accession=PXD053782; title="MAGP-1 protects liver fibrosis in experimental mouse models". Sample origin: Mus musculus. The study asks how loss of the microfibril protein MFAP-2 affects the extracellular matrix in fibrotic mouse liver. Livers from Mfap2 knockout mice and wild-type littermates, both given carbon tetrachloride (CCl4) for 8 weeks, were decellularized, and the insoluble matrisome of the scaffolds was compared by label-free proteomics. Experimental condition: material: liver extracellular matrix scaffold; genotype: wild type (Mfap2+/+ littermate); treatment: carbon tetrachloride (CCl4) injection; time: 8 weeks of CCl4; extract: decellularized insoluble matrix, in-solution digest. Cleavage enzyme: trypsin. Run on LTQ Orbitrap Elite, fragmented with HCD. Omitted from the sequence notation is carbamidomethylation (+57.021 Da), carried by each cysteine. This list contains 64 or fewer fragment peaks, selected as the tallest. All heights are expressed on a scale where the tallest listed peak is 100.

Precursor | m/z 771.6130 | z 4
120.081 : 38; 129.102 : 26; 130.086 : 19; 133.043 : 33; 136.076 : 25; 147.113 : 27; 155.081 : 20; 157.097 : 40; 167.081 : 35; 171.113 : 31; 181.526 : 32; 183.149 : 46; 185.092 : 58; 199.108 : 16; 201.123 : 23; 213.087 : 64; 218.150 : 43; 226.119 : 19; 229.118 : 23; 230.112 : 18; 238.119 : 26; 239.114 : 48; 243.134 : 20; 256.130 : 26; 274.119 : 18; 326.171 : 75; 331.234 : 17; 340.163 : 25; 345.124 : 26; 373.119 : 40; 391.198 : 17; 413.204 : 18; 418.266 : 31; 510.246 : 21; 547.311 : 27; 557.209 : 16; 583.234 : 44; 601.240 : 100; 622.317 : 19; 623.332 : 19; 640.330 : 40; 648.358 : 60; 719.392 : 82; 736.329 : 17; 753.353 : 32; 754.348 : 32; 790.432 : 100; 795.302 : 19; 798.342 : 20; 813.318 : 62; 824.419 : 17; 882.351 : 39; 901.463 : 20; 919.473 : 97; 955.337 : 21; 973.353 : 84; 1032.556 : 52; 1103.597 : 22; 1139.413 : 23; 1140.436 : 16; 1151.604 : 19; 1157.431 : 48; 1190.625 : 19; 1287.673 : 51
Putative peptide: THTTCPDCPSPIDLSNPSALEAATESLAK
Match probability: 99%
Other contenders: none
Molecular formula: C128H207N35O49S2 | Precursor mass error: +0.2 ppm | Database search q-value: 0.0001 | From protein: Fetuin-B (Fetub, Q9QXC1) | Location: 150-178 | Precursor neutral mass: 3082.423 Da
Fragment assignments: y8 at 790.432 | b5 at 601.240 | y9 at 919.473 | b8 at 973.353 | y7 at 719.392 | int PID at 326.171 | int PD at 213.087 | b7 at 813.318 | y6 at 648.358 | int PS at 185.092 | y10 at 1032.556 | y13 at 1287.673 | b2 at 239.114 | b10 at 1157.431 | b5-H2O at 583.234 | y2 at 218.150 | int CPD at 373.119 | int PIDLSN at 640.330 | int PS-CO at 157.097 | int PS-H2O at 167.081 | Imm-C(cam) at 133.043 | y4 at 418.266 | y1 at 147.113 | y5 at 547.311 | y1-H2O at 129.102 | int PSA-H2O at 238.119 | int PSA at 256.130 | int CPS at 345.124 | b3 at 340.163 | b10-H2O at 1139.413 | int ID at 229.118 | y2-NH3 at 201.123 | y11 at 1103.597 | b8-H2O at 955.337 | b14++ at 798.342 | int LE at 243.134 | y9-H2O at 901.463 | b7-H2O at 795.302 | y12 at 1190.625 | y1-NH3 at 130.086 | int SPID at 413.204 | y3 at 331.234